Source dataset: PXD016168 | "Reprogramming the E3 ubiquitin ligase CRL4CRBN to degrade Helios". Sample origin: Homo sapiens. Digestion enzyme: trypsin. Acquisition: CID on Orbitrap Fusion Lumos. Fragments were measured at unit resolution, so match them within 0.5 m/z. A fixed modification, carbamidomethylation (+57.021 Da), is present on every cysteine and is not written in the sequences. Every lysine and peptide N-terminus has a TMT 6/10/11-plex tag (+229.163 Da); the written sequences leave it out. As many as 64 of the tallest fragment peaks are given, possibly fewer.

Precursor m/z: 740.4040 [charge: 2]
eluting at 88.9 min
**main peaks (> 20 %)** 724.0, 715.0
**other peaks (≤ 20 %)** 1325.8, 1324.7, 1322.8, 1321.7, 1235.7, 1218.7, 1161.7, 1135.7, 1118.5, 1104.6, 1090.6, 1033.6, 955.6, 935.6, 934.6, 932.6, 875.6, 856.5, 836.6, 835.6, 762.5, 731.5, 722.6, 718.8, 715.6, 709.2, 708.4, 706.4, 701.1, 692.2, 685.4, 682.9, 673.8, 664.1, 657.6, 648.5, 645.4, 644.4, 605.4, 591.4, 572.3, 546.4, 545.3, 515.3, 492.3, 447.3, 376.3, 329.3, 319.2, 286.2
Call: M[+15.9949]ISQGNNNK
Confidence: low, 50%
Competing matches: none of these (low, 50%)
What each peak is: 718.8 = y4, 731.5 = p-H2O 2+, 762.5 = b5